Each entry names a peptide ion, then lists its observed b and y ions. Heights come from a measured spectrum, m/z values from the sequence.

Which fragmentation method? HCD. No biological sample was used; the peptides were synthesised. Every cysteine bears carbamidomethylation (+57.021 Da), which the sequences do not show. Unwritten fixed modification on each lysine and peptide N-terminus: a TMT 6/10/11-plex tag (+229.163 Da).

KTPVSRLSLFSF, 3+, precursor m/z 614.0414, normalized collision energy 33
166.086;66.7% = y1, 253.118;100.0% = y2, 344.742;66.7% = b2²⁺, 720.969;33.3% = b9²⁺
794.503;66.7% = b10²⁺

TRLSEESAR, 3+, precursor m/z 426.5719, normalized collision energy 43
175.119;100.0% = y1, 244.163;16.0% = b2²⁺, 246.156;9.0% = y2, 331.218;13.0% = b1
333.188;39.0% = y3, 408.742;21.0% = b5²⁺, 462.231;36.0% = y4, 473.264;30.0% = b6²⁺
516.780;19.0% = b7²⁺, 552.298;8.0% = b8²⁺, 591.273;19.0% = y5, 678.305;31.0% = y6
791.389;14.0% = y7

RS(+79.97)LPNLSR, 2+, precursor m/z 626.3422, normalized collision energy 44
175.119;100.0% = y1, 262.151;13.0% = y2, 375.235;7.0% = y3, 386.271;39.0% = b1
439.228;6.0% = b5²⁺, 489.278;4.0% = y4, 699.415;24.0% = y6

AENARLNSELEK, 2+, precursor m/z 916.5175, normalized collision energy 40
301.207;32.0% = b1, 376.276;100.0% = y1, 430.250;38.0% = b2, 505.318;30.0% = y2
544.293;34.0% = b3, 607.820;13.0% = b9²⁺, 615.330;15.0% = b4, 618.402;31.0% = y3
644.875;7.0% = y9²⁺, 701.896;12.0% = y10²⁺, 728.883;11.0% = b11²⁺, 747.445;12.0% = y4
771.431;26.0% = b5, 834.477;19.0% = y5, 948.520;18.0% = y6, 998.558;10.0% = b7
1061.604;21.0% = y7, 1214.633;27.0% = b9, 1456.759;30.0% = b11

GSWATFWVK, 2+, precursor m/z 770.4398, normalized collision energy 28
287.192;14.0% = b1, 374.224;28.0% = b2, 376.276;100.0% = y1, 475.344;48.0% = y2
560.303;27.0% = b3, 631.340;34.0% = b4, 661.423;40.0% = y3, 732.388;33.0% = b5
808.492;30.0% = y4, 879.456;35.0% = b6, 909.540;29.0% = y5, 980.577;21.0% = y6
1065.536;25.0% = b7, 1164.604;32.0% = b8, 1166.656;12.0% = y7, 1253.688;6.0% = y8

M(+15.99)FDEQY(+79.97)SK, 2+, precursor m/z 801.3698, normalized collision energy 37
376.276;100.0% = y1, 377.206;70.0% = b1, 463.308;85.0% = y2, 524.274;11.0% = b2
639.301;43.0% = b3, 706.337;55.0% = y3, 768.344;16.0% = b4, 834.396;15.0% = y4
896.402;9.0% = b5, 963.439;40.0% = y5, 1078.466;35.0% = y6, 1225.534;48.0% = y7

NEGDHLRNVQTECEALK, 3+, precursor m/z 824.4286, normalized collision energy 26
344.213;13.0% = b1, 376.276;43.0% = y1, 391.685;14.0% = b5²⁺, 448.227;2.0% = b6²⁺
473.256;18.0% = b2, 489.360;20.0% = y2, 526.278;8.0% = b7²⁺, 530.277;3.0% = b3
560.397;28.0% = y3, 583.299;6.0% = b8²⁺, 632.833;7.0% = b9²⁺, 645.304;100.0% = b4
689.440;10.0% = y4, 696.863;10.0% = b10²⁺, 747.387;4.0% = b11²⁺, 782.363;16.0% = b5
788.919;5.0% = y11²⁺, 811.908;13.0% = b12²⁺, 845.461;7.0% = y12²⁺, 849.470;22.0% = y5
891.923;7.0% = b13²⁺, 895.447;8.0% = b6, 913.991;83.0% = y13²⁺, 956.444;27.0% = b14²⁺
978.513;16.0% = y6, 991.963;24.0% = b15²⁺, 1000.015;15.0% = y15²⁺, 1048.505;11.0% = b16²⁺
1064.536;7.0% = y16²⁺, 1079.560;19.0% = y7, 1165.591;2.0% = b8, 1207.619;10.0% = y8
1264.660;3.0% = b9, 1306.687;7.0% = y9, 1392.718;2.0% = b10, 1420.730;7.0% = y10
1493.766;3.0% = b11, 1911.882;2.0% = b14

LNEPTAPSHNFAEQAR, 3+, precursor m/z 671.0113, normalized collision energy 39
175.119;29.0% = y1, 246.156;7.0% = y2, 252.132;5.0% = y4²⁺, 343.254;23.0% = b1
374.215;24.0% = y3, 457.297;35.0% = b2, 486.736;26.0% = y8²⁺, 503.257;11.0% = y4
530.252;7.0% = y9²⁺, 574.294;27.0% = y5, 578.778;12.0% = y10²⁺, 586.340;100.0% = b3
588.814;3.0% = b9²⁺, 614.297;3.0% = y11²⁺, 645.836;7.0% = b10²⁺, 683.393;6.0% = b4
713.347;2.0% = y13²⁺, 719.370;2.0% = b11²⁺, 721.363;32.0% = y6, 784.440;27.0% = b5
835.406;44.0% = y7, 855.477;29.0% = b6, 952.530;1.0% = b7, 972.465;10.0% = y8
1039.562;8.0% = b8, 1059.497;11.0% = y9, 1156.549;16.0% = y10, 1227.587;2.0% = y11

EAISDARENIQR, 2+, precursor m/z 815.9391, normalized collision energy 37
175.119;24.0% = y1, 359.213;14.0% = b1, 430.250;11.0% = b2, 443.746;6.0% = y7²⁺
530.305;5.0% = y4, 543.334;7.0% = b3, 636.836;8.0% = y11²⁺, 659.347;3.0% = y5
728.883;5.0% = b11²⁺, 745.393;30.0% = b5, 816.430;100.0% = b6, 886.485;14.0% = y7
1456.759;11.0% = b11

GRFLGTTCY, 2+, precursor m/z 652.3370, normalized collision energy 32
182.081;20.0% = y1, 287.192;4.0% = b1, 342.112;87.0% = y2, 352.226;11.0% = b4²⁺
380.737;9.0% = b5²⁺, 431.261;17.0% = b6²⁺, 443.159;14.0% = y3, 443.293;11.0% = b2
481.785;39.0% = b7²⁺, 544.207;2.0% = y4, 561.800;100.0% = b8²⁺, 590.361;6.0% = b3
601.229;4.0% = y5, 703.445;9.0% = b4, 714.313;3.0% = y6, 760.467;10.0% = b5
861.514;12.0% = b6, 962.562;21.0% = b7, 1017.482;3.0% = y8, 1122.593;3.0% = b8

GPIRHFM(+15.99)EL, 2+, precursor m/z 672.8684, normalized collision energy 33
261.145;6.0% = y2, 287.192;57.1% = b1, 327.218;14.3% = b4²⁺, 395.748;42.8% = b5²⁺
408.180;15.5% = y3, 469.282;52.4% = b6²⁺, 497.328;20.2% = b3, 542.800;46.4% = b7²⁺
555.248;8.3% = y4, 607.321;100.0% = b8²⁺, 653.430;40.5% = b4, 692.307;31.0% = y5
790.489;11.9% = b5, 848.408;6.0% = y6, 937.557;3.6% = b6, 1058.545;15.5% = y8

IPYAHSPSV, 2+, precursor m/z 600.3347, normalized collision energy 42
118.086;2.0% = y1, 205.118;22.0% = y2, 302.171;31.0% = y3, 343.254;100.0% = b1
389.203;4.0% = y4, 406.237;8.0% = b5²⁺, 440.307;8.0% = b2, 449.753;7.0% = b6²⁺
498.279;2.0% = b7²⁺, 541.795;2.0% = b8²⁺, 603.370;35.0% = b3, 674.407;64.0% = b4
811.466;5.0% = b5, 898.498;1.0% = b6